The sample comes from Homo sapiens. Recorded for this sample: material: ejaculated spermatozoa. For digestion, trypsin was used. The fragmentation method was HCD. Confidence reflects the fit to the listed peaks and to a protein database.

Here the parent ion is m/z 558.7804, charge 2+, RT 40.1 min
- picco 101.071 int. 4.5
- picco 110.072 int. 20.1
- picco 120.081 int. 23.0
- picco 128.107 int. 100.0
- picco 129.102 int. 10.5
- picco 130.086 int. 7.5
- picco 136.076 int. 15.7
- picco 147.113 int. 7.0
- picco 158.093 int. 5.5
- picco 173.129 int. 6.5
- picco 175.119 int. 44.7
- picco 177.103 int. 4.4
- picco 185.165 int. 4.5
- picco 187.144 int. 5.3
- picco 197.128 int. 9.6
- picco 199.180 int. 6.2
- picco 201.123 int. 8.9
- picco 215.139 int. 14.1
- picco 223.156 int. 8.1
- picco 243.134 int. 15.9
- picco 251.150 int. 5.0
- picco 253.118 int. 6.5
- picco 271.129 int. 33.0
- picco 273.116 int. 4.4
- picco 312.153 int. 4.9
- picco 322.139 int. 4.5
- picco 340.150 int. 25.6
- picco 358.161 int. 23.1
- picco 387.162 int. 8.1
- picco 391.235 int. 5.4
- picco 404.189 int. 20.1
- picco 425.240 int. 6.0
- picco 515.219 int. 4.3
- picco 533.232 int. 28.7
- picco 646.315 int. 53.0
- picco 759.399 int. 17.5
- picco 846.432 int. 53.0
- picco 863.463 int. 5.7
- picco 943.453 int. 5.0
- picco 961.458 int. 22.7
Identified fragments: 175.119 y1 +R; 404.189 y3 +ND; 533.232 y4 +E; 646.315 y5 +L; 759.399 y6 +L; 846.432 y7 +S; 961.458 y8 +D; 271.129 b2 +[Acetyl]-ID; 358.161 b3 +S; 158.093 y1-NH3; 273.116 y2-NH3; 387.162 y3-NH3; 515.219 y4-H2O; 943.453 y8-H2O; 253.118 b2-H2O; 340.150 b3-H2O; 128.107 a1; 243.134 a2; 173.129 internal SL-CO; 201.123 internal SL
Proposed peptides: {"[Acetyl]-IDSLLENDR": "99%"}
PTMs: acetylation on the N-terminus
Formula: C46H77N13O19
Theoretical neutral mass: 1115.5459 Da
Error: +0.3 ppm
Protein match: Clusterin (CLU, P10909)
Residues: 159-167
Order not shown by the fragments: N7-D8